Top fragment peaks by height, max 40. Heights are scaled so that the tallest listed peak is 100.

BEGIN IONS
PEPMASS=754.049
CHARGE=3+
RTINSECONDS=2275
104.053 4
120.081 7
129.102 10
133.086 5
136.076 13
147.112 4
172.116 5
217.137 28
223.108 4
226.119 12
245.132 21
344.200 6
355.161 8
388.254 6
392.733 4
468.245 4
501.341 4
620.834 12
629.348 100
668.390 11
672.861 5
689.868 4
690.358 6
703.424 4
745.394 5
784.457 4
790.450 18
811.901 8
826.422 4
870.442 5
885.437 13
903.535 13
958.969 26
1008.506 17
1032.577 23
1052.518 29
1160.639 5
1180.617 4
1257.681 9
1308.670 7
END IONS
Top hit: MLVFFDQAGAKPEYVFNQR
Assignment confidence: 0.99
Modifications: none | Elemental formula: C105H154N26O28S | Matched intensity: 40% | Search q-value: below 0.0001 | Source protein: TonB-dependent receptor plug (Celly_1794, F0RBY3) | Position in protein: 922-940 | Taxon: Cellulophaga lytica | Stretches of unproven order: M1-L2, D6-Q7, G9-A10, P12-E13, Y14-R19
Annotation: imm(M) at 104.053 | imm(F) at 120.081 | imm(Y) at 136.076 | a2 at 217.137 | b2 at 245.132 | b3 at 344.200 | y12^2 at 690.358 | y14^2 at 811.901 | y6 at 826.422 | y15^2 at 885.437 | y16^2 at 958.969 | y17^2 at 1008.506 | y8 at 1052.518 | y9 at 1180.617 | y11 at 1308.670

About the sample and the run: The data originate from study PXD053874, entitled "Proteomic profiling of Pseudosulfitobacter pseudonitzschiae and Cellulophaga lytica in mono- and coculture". The study covers Cellulophaga lytica and Pseudosulfitobacter pseudonitzschiae. Experimental condition: material: cells from agar colonies; medium: RMAR agar (1.2% agar). The protease used was trypsin. The measurements used Orbitrap Exploris 480 as the mass spectrometer and HCD for fragmentation.